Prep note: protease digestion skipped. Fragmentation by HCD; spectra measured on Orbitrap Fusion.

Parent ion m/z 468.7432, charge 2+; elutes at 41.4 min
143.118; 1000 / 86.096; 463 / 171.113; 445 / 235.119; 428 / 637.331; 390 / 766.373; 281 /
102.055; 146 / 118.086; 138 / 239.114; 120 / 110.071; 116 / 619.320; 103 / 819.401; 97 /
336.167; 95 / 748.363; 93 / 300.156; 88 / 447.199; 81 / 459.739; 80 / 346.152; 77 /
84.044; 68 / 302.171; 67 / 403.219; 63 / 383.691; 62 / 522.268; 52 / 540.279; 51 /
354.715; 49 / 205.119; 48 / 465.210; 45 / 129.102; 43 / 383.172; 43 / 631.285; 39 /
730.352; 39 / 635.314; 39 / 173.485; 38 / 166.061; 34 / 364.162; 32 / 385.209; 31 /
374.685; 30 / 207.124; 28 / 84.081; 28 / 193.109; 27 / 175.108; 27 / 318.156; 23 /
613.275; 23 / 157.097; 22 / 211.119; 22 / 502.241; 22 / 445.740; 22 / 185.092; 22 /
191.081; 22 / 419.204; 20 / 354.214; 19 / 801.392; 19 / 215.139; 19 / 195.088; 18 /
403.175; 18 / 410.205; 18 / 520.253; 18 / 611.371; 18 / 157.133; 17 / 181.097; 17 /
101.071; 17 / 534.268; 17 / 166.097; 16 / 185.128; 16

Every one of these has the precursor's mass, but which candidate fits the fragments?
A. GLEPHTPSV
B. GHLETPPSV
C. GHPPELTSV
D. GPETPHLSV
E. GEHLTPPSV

Candidate A, GLEPHTPSV.

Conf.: high
Peak annotations: 118.086: y1; 205.119: y2; 302.171: y3; 403.219: y4; 540.279: y5; 637.331: y6; 766.373: y7; 383.691: y7++; 171.113: b2; 300.156: b3; 534.268: b5; 635.314: b6; 819.401: b8; 410.205: b8++; 385.209: y4-H2O; 522.268: y5-H2O; 619.320: y6-H2O; 748.363: y7-H2O; 374.685: y7-H2O++; 801.392: b8-H2O; 143.118: a2; 459.739: parent-H2O++; 157.097: int. PS-CO; 185.092: int. PS; 207.124: int. PH-CO; 211.119: int. HT-CO; 235.119: int. PH; 239.114: int. HT; 318.156: int. PHT-H2O; 336.167: int. PHT; 346.152: int. EPH-H2O; 364.162: int. EPH; 465.210: int. EPHT; 520.253: int. PHTPS; 84.044: imm. E-H2O; 86.096: imm. L/I; 102.055: imm. E; 110.071: imm. H